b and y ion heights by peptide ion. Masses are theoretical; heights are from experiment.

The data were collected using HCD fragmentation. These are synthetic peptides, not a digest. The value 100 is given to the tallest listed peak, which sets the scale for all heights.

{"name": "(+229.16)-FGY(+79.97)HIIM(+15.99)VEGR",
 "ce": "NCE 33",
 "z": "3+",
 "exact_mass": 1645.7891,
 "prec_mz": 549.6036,
 "mz_array": [175.119,232.140,360.689,361.183,407.678,434.260,460.251,464.220,485.761,520.762,594.280,607.287,643.814,677.290,708.335,720.371,814.349,833.455,927.433],
 "intensity_array": [2.0,11.0,3.0,6.0,100.0,1.0,11.0,36.0,2.0,13.0,8.0,17.0,2.0,6.0,2.0,21.0,22.0,4.0,2.0],
 "assignment": ["y1","y2","y6++","y3","b4++","b2","y4","b5++","y8++","b6++","b7++","y5","b8++","b3","b9++","y6","b4","y7","b5"]}

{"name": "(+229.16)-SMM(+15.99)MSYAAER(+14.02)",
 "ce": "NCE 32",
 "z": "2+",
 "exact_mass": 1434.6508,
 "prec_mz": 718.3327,
 "mz_array": [189.135,317.202,318.177,389.214,448.243,460.251,595.278,623.315,710.347,726.319,813.351,841.387,976.414,988.423,1047.451,1118.488,1247.531],
 "intensity_array": [100.0,31.0,2.0,4.0,24.0,7.0,7.0,10.0,20.0,7.0,9.0,9.0,6.0,4.0,9.0,9.0,14.0],
 "assignment": ["y1","b1","y2","y3","b2","y4","b3","y5","y6","b4","b5","y7","b6","y8","b7","b8","b9"]}

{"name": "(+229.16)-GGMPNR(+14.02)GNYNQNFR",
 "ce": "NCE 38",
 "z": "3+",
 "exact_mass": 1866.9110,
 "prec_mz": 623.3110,
 "mz_array": [175.119,322.187,344.213,428.737,436.230,475.254,514.269,564.289,591.792,595.801,652.822,678.332,686.349,697.340,716.851,773.873,841.395,955.438,1012.460],
 "intensity_array": [39.0,9.0,18.0,8.0,6.0,100.0,25.0,10.0,7.0,15.0,31.0,10.0,21.0,8.0,27.0,33.0,31.0,9.0,41.0],
 "assignment": ["y1","y2","b2","b6++","y3","b3","b8++","y4","y9++","b9++","b10++","y5","b5","y11++","b11++","b12++","y6","y7","y8"]}

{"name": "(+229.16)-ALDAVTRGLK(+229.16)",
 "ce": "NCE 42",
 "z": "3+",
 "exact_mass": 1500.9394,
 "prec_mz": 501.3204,
 "mz_array": [301.207,351.745,376.276,402.269,414.291,451.803,478.790,487.321,489.360,507.301,529.318,544.835,546.381,563.843,600.355,699.424,800.472,803.530,973.636,1088.662],
 "intensity_array": [24.0,4.0,38.0,3.0,13.0,3.0,8.0,67.0,13.0,3.0,100.0,6.0,52.0,2.0,61.0,18.0,5.0,2.0,1.0,2.0],
 "assignment": ["b1","y4++","y1","y5++","b2","y6++","b7++","y7++","y2","b8++","b3","y8++","y3","b9++","b4","b5","b6","y5","y7","y8"]}

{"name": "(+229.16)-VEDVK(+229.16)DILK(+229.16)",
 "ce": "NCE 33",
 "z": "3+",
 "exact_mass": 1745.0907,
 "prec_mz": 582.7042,
 "mz_array": [329.239,376.276,458.281,489.360,515.321,537.868,572.834,573.308,587.402,602.444,629.376,644.916,672.377,685.918,709.437,717.471],
 "intensity_array": [7.0,21.0,6.0,8.0,9.0,6.0,75.0,61.0,100.0,26.0,10.0,11.0,3.0,9.0,18.0,19.0],
 "assignment": ["b1","y1","b2","y2","b5++","y5++","b6++","b3","y6++","y3","b7++","y7++","b4","b8++","y8++","y4"]}